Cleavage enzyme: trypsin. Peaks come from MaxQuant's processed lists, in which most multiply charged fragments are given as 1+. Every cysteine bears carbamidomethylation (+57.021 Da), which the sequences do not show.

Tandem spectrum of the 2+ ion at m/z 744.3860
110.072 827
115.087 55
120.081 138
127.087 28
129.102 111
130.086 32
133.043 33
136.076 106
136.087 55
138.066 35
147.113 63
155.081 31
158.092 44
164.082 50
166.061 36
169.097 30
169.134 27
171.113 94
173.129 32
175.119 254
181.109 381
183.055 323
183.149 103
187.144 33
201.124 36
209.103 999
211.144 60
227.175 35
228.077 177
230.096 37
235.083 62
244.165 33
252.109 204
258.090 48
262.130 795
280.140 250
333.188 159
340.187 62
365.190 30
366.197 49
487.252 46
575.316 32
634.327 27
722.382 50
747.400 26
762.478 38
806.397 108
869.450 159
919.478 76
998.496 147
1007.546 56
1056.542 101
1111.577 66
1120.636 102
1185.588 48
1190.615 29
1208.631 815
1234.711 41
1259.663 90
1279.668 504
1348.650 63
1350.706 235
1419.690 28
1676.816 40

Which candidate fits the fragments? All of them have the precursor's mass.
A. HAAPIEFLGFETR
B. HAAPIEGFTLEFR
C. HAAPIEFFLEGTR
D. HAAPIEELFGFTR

Which one? C, HAAPIEFFLEGTR.

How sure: 99%
Fragment ions: H immonium 110.072; F immonium 120.081; y1-NH3 158.092; internal AP 169.097; y1 175.119; a2 181.109; internal PI-CO 183.149; b2 209.103; internal PI 211.144; b3-H2O 262.130; b3 280.140; y3 333.188; internal PIE 340.187; internal PIEF 487.252; y5 575.316; internal PIEFF 634.327; y6 722.382; y7 869.450; y8 998.496; y9 1111.577; y10-H2O 1190.615; y10 1208.631; y11 1279.668; y12 1350.706